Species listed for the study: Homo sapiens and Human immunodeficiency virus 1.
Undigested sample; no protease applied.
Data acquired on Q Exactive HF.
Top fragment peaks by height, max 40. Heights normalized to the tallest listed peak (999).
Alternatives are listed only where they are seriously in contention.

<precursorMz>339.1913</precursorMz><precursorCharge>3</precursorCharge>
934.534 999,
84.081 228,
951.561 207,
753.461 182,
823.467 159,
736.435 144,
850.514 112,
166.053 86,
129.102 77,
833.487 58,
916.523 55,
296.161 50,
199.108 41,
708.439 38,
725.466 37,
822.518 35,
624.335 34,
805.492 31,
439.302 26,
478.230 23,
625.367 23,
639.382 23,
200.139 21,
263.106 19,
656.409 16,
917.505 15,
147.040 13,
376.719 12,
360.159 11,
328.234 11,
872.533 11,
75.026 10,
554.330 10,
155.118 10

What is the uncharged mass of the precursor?
1014.552 Da, obtained as 3 × (m/z − 1.00728).

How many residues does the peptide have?
Residues: 9.

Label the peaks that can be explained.
m/z 84.08: immonium K-17
m/z 166.05: y1
m/z 199.11: y2-64
m/z 200.14: b2
m/z 263.11: y2
m/z 296.16: y3-64
m/z 328.23: b3
m/z 360.16: y3
m/z 439.30: b4-17
m/z 624.34: y6-64
m/z 639.38: b6-17
m/z 656.41: b6
m/z 725.47: a7
m/z 736.44: b7-17
m/z 753.46: b7
m/z 822.52: a8
m/z 823.47: y8-64
m/z 833.49: b8-17
m/z 850.51: b8

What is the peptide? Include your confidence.
KAKKEAPPM(+15.99), probability 99%

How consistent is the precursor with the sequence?
m/z calculated: 339.1917. Resulting error: -1.1 ppm.